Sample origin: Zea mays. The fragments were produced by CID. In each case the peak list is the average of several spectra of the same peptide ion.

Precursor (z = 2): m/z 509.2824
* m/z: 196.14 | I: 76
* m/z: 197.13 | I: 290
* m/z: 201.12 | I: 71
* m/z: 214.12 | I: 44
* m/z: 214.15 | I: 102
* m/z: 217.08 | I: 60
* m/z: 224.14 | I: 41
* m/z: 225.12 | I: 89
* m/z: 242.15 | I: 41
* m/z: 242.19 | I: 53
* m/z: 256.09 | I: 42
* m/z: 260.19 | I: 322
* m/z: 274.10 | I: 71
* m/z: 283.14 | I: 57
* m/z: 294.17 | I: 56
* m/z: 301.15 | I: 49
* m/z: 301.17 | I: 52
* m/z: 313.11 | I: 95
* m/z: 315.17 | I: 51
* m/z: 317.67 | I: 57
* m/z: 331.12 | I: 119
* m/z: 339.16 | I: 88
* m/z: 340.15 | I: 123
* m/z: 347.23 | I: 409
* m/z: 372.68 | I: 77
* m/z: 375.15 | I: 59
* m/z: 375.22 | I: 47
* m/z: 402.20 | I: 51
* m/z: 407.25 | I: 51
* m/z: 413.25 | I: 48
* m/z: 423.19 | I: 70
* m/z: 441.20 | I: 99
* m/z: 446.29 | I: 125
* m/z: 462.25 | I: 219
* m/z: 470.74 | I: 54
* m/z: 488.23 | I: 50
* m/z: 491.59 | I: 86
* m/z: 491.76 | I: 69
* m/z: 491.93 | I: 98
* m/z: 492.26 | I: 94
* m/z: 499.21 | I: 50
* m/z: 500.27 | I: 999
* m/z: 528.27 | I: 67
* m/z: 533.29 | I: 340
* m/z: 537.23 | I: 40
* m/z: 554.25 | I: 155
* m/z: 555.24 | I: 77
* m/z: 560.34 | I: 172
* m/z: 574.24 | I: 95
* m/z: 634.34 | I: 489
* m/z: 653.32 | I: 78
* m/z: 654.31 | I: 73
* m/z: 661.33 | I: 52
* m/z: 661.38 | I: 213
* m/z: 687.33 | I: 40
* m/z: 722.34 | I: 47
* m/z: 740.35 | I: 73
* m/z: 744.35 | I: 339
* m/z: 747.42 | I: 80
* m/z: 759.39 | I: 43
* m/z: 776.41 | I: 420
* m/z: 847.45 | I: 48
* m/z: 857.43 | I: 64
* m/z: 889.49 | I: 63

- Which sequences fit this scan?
  QLDTNVSLK
Posterior probability: 99%
Other candidates: -

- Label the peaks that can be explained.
  SL internal = 201.12; NV internal = 214.12; a2 = 214.15; DT internal = 217.08; b2-H2O = 224.14; b2-NH3 = 225.12; b2 = 242.15; y2-H2O = 242.19; y2 = 260.19; NVS-H2O internal = 283.14; NVS internal = 301.15; DTN-H2O internal = 313.11; TNV internal = 315.17; DTN internal = 331.12; b3-H2O = 339.16; b3-NH3 = 340.15; y3 = 347.23; TNVS internal = 402.20; b4-NH3 = 441.20; y4 = 446.29; prec-H2O++ = 500.27; b5-H2O = 554.25; b5-NH3 = 555.24; y5 = 560.34; b6-H2O = 653.32; b6-NH3 = 654.31; y6 = 661.38; b7-H2O = 740.35; y7-NH3 = 759.39; y7 = 776.41; y8 = 889.49

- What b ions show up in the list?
  b2.

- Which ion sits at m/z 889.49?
  The peak at m/z 889.49 comes from y8, that is, the last 8 residues (LDTNVSLK), charge 1+.

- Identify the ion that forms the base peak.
  The ion prec-H2O++ accounts for m/z 500.27: the whole peptide after loss of water.